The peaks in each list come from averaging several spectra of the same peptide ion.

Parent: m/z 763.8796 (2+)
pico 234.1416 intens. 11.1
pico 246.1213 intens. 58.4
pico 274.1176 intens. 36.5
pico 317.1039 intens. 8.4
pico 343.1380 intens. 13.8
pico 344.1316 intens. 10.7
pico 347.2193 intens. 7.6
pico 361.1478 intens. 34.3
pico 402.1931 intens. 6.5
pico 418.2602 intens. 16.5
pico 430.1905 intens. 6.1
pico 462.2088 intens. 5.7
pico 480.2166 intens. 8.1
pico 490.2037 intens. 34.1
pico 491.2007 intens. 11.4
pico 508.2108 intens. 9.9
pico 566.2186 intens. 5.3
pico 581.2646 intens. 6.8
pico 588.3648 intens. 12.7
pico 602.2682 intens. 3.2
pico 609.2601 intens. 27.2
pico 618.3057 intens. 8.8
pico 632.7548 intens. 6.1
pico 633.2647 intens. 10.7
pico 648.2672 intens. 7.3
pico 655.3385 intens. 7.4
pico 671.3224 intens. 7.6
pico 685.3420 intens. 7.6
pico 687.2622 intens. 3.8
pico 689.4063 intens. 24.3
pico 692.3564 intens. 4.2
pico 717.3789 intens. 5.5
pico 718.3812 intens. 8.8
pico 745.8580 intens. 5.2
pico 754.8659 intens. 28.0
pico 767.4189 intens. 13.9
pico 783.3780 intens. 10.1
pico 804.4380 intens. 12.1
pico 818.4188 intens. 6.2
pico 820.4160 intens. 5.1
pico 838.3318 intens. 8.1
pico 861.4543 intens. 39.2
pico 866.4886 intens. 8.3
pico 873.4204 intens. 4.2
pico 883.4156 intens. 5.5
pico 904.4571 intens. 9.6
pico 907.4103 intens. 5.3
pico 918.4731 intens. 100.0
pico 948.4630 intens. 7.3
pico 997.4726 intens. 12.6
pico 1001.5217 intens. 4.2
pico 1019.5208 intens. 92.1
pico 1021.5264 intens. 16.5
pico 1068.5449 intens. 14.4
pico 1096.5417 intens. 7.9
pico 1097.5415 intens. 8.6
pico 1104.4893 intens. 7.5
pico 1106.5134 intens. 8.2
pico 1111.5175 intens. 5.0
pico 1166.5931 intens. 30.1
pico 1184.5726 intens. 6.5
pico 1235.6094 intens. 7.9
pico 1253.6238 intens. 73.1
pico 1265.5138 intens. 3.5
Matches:
- C[Carbamidomethyl]ISFTGGDTGIAISK	99%
Mods: carbamidomethylation on C1 | Chemical formula: C65H107N17O23S | Explained intensity: 72% | Backbone bonds with an ion: 11 of 14 | Protein match: NADP-dependent glyceraldehyde-3-phosphate dehydrogenase (GPN1, Q43272) | Location: 242-256 | Residues the ladder does not order: C1-I2, G10-I11, S14-K15
Peak labels:
pico 234.1416 intens. 11.1 (y2)
pico 246.1213 intens. 58.4 (a2)
pico 274.1176 intens. 36.5 (b2)
pico 317.1039 intens. 8.4 (?)
pico 343.1380 intens. 13.8 (b3-H2O)
pico 344.1316 intens. 10.7 (?)
pico 347.2193 intens. 7.6 (y3)
pico 361.1478 intens. 34.3 (b3)
pico 402.1931 intens. 6.5 (?)
pico 418.2602 intens. 16.5 (y4)
pico 430.1905 intens. 6.1 (?)
pico 462.2088 intens. 5.7 (?)
pico 480.2166 intens. 8.1 (a4)
pico 490.2037 intens. 34.1 (b4-H2O)
pico 491.2007 intens. 11.4 (b4-H2O 13C)
pico 508.2108 intens. 9.9 (b4)
pico 566.2186 intens. 5.3 (?)
pico 581.2646 intens. 6.8 (a5)
pico 588.3648 intens. 12.7 (y6)
pico 602.2682 intens. 3.2 (?)
pico 609.2601 intens. 27.2 (b5)
pico 618.3057 intens. 8.8 (y13-H2O^2)
pico 632.7548 intens. 6.1 (?)
pico 633.2647 intens. 10.7 (?)
pico 648.2672 intens. 7.3 (b6-H2O)
pico 655.3385 intens. 7.4 (?)
pico 671.3224 intens. 7.6 (?)
pico 685.3420 intens. 7.6 (?)
pico 687.2622 intens. 3.8 (?)
pico 689.4063 intens. 24.3 (y7)
pico 692.3564 intens. 4.2 (?)
pico 717.3789 intens. 5.5 (?)
pico 718.3812 intens. 8.8 (?)
pico 745.8580 intens. 5.2 (?)
pico 754.8659 intens. 28.0 (parent-H2O^2)
pico 767.4189 intens. 13.9 (?)
pico 783.3780 intens. 10.1 (?)
pico 804.4380 intens. 12.1 (y8)
pico 818.4188 intens. 6.2 (?)
pico 820.4160 intens. 5.1 (?)
pico 838.3318 intens. 8.1 (b8)
pico 861.4543 intens. 39.2 (y9)
pico 866.4886 intens. 8.3 (?)
pico 873.4204 intens. 4.2 (?)
pico 883.4156 intens. 5.5 (?)
pico 904.4571 intens. 9.6 (?)
pico 907.4103 intens. 5.3 (?)
pico 918.4731 intens. 100.0 (y10)
pico 948.4630 intens. 7.3 (?)
pico 997.4726 intens. 12.6 (?)
pico 1001.5217 intens. 4.2 (y11-H2O)
pico 1019.5208 intens. 92.1 (y11)
pico 1021.5264 intens. 16.5 (?)
pico 1068.5449 intens. 14.4 (?)
pico 1096.5417 intens. 7.9 (?)
pico 1097.5415 intens. 8.6 (?)
pico 1104.4893 intens. 7.5 (?)
pico 1106.5134 intens. 8.2 (?)
pico 1111.5175 intens. 5.0 (?)
pico 1166.5931 intens. 30.1 (y12)
pico 1184.5726 intens. 6.5 (?)
pico 1235.6094 intens. 7.9 (y13-H2O)
pico 1253.6238 intens. 73.1 (y13)
pico 1265.5138 intens. 3.5 (?)

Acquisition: organism=Zea mays. The fragments were produced by CID.